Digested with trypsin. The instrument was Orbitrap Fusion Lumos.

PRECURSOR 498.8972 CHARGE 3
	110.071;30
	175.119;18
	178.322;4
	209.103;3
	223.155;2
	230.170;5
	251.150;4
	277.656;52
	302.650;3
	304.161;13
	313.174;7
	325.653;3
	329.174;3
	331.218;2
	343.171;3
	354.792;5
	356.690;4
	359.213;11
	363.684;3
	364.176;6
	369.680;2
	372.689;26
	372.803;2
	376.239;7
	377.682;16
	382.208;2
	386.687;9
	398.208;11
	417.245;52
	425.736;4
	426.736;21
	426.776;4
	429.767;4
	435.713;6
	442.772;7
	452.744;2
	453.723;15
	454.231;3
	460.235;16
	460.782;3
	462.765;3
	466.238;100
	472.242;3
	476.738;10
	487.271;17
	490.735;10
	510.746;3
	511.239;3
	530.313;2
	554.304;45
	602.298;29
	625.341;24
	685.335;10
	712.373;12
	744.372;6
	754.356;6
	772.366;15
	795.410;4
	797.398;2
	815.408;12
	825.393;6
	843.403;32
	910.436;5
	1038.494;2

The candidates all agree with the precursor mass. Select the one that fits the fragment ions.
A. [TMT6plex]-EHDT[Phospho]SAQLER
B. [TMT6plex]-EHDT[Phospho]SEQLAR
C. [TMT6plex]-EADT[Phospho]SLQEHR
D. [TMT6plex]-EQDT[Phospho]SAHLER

D fits best. The b and y ions that match come to 4 for A, 2 for B, 2 for C and 12 for D.

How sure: secure
Assigned peaks:
y1 +R 175.119
y2 +E 304.161
y3 +L 417.245
y4 +H 554.304
y4^2 277.656
y5 +A 625.341
y5^2 313.174
y6 +S 712.373
y6^2 356.690
b1 +[TMT6plex]-E 359.213
b2 +Q 487.271
b3 +D 602.298
y7-H3PO4 795.410
y7-H3PO4^2 398.208
y8-H3PO4 910.436
y9-H3PO4 1038.494
b4-H3PO4 685.335
b5-H3PO4 772.366
b6-H3PO4 843.403
b7-H3PO4^2 490.735
a1 331.218
p-H3PO4^3 466.238
int(AH) 209.103
int(HL-CO) 223.155
int(HL) 251.150
H immonium 110.071
tag ion 230.170